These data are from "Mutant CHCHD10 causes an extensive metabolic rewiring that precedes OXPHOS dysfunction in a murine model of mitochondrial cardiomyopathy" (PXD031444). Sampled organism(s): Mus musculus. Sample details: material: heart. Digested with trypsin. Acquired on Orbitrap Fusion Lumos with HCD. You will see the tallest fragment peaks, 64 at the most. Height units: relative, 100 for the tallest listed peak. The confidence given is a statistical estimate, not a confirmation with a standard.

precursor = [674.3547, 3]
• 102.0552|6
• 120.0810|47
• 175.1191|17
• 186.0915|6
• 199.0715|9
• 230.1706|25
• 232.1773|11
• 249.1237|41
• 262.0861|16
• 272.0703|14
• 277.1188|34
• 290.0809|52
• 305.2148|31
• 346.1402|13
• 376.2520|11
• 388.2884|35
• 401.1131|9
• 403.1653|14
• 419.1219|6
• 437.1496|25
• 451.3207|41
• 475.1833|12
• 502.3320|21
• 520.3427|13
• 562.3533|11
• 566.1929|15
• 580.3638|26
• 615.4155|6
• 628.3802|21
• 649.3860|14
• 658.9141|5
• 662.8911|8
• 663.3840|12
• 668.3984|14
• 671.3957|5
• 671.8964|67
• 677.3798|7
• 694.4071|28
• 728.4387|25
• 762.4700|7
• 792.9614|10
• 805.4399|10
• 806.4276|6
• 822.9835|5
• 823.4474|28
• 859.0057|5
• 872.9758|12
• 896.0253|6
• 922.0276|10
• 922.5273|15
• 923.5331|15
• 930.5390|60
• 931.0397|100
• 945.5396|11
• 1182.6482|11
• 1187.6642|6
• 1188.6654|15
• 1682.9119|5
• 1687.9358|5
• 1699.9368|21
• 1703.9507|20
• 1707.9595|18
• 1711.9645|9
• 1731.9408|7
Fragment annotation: y1 +K[TMTpro] at 451.3207 | y2 +E at 580.3638 | y3 +N at 694.4071 | y4 +E at 823.4474 | y5(2+) +K[TMTpro] at 628.3802 | y6(2+) +S at 671.8964 | y7(2+) +I at 728.4387 | y8(2+) +E at 792.9614 | y9(2+) +C[Carbamidomethyl] at 872.9758 | b2 +FE at 277.1188 | b3 +C[Carbamidomethyl] at 437.1496 | b4 +E at 566.1929 | y2-H2O at 562.3533 | y3-NH3 at 677.3798 | y4-H2O at 805.4399 | y4-NH3 at 806.4276 | y6-H2O(2+) at 662.8911 | y6-NH3(2+) at 663.3840 | a2 at 249.1237 | internal EC[Carbamidomethyl]E-H2O at 401.1131 | internal C[Carbamidomethyl]EI at 403.1653 | internal EC[Carbamidomethyl]E at 419.1219 | internal SK[TMTpro]E at 649.3860 | internal EISK[TMTpro] at 762.4700 | E immonium at 102.0552 | F immonium at 120.0810 | tag ion at 305.2148
Call: FEC[Carbamidomethyl]EISK[TMTpro]ENEK[TMTpro], 99%
PTMs: carbamidomethylation on C3, a TMTpro tag on K7 and a TMTpro tag on K11; Theoretical neutral mass: 2020.0432 Da; Precursor mass error: -0.5 ppm; Backbone bonds with an ion: 9 of 10; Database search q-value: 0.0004; Species: Mus musculus; Measured neutral mass: 2020.042 Da; Order not fixed by the main ion series: F1-E2